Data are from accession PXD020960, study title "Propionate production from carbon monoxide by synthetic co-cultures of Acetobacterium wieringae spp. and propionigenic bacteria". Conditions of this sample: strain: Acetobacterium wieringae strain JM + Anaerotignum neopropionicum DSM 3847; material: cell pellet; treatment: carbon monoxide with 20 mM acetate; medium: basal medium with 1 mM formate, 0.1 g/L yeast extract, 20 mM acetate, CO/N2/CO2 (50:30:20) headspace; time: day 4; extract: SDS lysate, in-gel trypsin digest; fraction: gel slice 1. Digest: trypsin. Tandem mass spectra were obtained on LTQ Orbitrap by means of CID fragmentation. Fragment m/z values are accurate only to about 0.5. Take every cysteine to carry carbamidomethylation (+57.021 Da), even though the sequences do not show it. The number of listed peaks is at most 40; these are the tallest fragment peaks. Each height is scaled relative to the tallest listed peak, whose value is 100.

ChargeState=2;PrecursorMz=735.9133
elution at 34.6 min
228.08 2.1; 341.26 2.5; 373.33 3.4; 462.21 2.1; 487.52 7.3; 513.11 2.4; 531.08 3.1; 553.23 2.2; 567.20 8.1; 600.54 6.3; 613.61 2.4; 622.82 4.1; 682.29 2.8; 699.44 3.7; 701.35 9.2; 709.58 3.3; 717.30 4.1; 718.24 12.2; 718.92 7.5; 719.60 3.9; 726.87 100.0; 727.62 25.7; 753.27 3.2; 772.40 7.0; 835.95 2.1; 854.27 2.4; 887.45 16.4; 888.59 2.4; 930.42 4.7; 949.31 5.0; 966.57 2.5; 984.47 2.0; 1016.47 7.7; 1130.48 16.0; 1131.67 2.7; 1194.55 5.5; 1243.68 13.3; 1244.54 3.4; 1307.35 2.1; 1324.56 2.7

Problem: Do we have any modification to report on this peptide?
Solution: No modifications to list.

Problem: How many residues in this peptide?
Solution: Length: 13 residues.

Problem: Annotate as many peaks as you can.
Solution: y3 at 373.33; y4 at 487.52; y5 at 600.54; y6 at 701.35; y7 at 772.40; y8 at 887.45; y9 at 1016.47; y10 at 1130.48; y11 at 1243.68; b2 at 228.08; b3 at 341.26; b6 at 699.44; b9 at 984.47; b5-NH3 at 567.20; b6-NH3 at 682.29; b7-NH3 at 753.27; b8-NH3 at 854.27; b9-H2O at 966.57; b11-NH3 at 1194.55; parent-H2O²⁺ at 726.87; y8+i at 888.59; y10+i at 1131.67; y11+i at 1244.54

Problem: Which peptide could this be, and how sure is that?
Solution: QVINEDATLNLLK
How sure: near certain, 99%

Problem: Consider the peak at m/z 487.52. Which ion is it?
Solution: The ion y4 accounts for m/z 487.52: the last 4 residues (NLLK), charge 1+.

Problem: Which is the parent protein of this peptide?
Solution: Threonine--tRNA ligase (thrZ, A0A1F2PGB1, Acetobacterium wieringae), residues 49 to 61 (other genes whose proteins hold it: 1).

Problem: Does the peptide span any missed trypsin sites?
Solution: None were missed.